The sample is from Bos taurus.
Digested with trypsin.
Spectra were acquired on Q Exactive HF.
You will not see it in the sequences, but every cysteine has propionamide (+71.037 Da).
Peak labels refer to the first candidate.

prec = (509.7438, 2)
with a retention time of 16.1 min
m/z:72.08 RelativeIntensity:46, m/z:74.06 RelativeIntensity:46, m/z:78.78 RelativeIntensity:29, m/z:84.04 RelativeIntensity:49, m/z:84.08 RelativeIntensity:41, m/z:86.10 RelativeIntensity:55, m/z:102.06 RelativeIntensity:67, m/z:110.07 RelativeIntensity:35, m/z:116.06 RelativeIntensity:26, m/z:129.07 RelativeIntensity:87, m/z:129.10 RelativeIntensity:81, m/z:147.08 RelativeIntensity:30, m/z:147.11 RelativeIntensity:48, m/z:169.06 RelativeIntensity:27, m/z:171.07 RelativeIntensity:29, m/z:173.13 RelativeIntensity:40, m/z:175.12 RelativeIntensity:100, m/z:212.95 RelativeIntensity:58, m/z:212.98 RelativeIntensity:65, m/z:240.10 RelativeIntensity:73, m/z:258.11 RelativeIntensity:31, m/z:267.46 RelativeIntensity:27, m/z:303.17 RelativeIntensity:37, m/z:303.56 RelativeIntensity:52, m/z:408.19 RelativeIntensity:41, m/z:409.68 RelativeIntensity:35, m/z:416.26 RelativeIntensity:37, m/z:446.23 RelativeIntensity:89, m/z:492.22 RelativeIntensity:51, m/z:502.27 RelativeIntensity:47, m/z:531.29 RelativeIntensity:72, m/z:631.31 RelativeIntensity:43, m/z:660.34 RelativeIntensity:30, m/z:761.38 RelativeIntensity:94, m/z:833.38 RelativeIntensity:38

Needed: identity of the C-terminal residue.
R, arginine.

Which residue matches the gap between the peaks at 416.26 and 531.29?
They sit 115.03 apart, and that matches aspartate (D) (residue mass 115.03).

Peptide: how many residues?
Number of residues: 8.

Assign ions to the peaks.
y(1) 175.12
y(2) 303.17
y(3) 416.26
y(4) 531.29
y(5) 660.34
y(6) 761.38
b(2) 258.11
b(2)-H2O 240.10
a(1) 102.06
immonium T 74.06
immonium E-H2O 84.04
immonium L/I 86.10

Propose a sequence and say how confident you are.
1. EQTEDLQR 0.99

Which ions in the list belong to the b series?
b2.